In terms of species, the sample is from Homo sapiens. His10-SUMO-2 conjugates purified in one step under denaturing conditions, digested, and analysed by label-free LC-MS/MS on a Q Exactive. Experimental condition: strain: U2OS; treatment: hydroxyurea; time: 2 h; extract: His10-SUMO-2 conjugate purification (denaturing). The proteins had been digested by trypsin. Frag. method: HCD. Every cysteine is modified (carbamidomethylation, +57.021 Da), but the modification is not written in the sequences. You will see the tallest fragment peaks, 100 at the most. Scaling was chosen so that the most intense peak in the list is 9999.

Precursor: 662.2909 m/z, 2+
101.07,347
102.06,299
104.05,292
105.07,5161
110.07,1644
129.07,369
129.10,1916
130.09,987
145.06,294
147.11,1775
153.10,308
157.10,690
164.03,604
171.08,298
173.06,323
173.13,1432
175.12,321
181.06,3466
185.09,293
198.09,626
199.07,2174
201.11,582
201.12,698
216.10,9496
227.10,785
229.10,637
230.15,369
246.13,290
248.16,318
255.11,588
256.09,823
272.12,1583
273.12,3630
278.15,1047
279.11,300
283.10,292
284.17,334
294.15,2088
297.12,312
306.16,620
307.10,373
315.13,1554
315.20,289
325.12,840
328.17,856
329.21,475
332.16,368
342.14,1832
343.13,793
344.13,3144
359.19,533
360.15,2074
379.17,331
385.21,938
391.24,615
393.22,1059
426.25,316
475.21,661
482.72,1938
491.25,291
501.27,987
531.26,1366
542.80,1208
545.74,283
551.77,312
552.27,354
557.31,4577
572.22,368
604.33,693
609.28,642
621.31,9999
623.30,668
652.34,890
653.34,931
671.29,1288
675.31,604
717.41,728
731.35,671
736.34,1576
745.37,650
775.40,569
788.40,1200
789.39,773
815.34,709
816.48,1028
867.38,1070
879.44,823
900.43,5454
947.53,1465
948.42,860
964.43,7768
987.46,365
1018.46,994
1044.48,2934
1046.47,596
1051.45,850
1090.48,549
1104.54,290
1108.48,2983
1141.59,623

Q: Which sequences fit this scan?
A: SQGSPMDPMVM[Oxidation]K [95%]

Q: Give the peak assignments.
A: 101.07 is immonium Q, 104.05 is immonium M, 129.10 is y1-H2O, 130.09 is y1-NH3, 145.06 is internal-GS, 147.11 is y1, 157.10 is internal-SP-CO, 185.09 is internal-SP, 198.09 is b2-H2O, 199.07 is b2-NH3, 201.11 is internal-PM-CO, 216.10 is b2, 229.10 is internal-PM, 230.15 is y2-CH4SO, 255.11 is b3-H2O, 256.09 is b3-NH3, 273.12 is b3, 294.15 is y2, 328.17 is internal-PMV, 332.16 is a4, 342.14 is b4-H2O, 343.13 is b4-NH3, 344.13 is internal-PMD, 360.15 is b4, 393.22 is y3, 475.21 is internal-PMVM[Oxidation], 482.72 is y8++, 545.74 is y10-H2O++, 557.31 is y5-CH4SO, 572.22 is internal-PMDPM, 621.31 is y5, 671.29 is internal-PMDPMV, 736.34 is y6, 867.38 is y7, 900.43 is y8-CH4SO, 964.43 is y8, 987.46 is y9-CH4SO, 1044.48 is y10-CH4SO, 1051.45 is y9, 1090.48 is y10-H2O, 1108.48 is y10

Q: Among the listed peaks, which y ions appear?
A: y1, y2, y3, y5, y6, y7, y8, y9 and y10.

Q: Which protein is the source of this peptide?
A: AT-rich interactive domain-containing protein 1B (ARID1B, Q8NFD5), residues 596 to 607.

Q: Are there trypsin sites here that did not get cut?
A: None were missed.